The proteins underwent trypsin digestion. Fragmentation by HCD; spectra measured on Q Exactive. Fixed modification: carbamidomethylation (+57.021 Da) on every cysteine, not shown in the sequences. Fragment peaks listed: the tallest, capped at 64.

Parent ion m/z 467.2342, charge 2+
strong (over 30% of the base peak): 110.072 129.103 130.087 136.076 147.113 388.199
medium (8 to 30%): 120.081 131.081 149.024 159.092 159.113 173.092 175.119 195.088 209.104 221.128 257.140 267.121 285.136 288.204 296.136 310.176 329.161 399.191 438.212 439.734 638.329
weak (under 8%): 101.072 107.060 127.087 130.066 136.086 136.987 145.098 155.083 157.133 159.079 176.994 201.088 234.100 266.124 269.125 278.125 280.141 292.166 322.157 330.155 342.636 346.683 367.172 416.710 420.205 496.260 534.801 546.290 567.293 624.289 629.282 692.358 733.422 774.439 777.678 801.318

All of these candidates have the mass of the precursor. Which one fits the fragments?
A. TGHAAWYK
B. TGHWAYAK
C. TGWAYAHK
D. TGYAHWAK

It's A: TGHAAWYK. In terms of matched b and y ions, the counts are 12 for A, 6 for B, 4 for C and 4 for D.

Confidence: near certain, 99%
Assignments:
ion	m/z
imm. H	110.072
y1-H2O	129.103
y1-NH3	130.087
a2	131.081
imm. Y	136.076
y1	147.113
b2	159.079
imm. W	159.092
internal GH	195.088
internal HA	209.104
internal GHA	266.124
b3-H2O	278.125
internal HAA	280.141
y2-H2O	292.166
b3	296.136
y2	310.176
internal AAW	329.161
b4	367.172
y6(2+)	388.199
y7(2+)	416.710
b5	438.212
y3	496.260
y4	567.293
b6	624.289
y5	638.329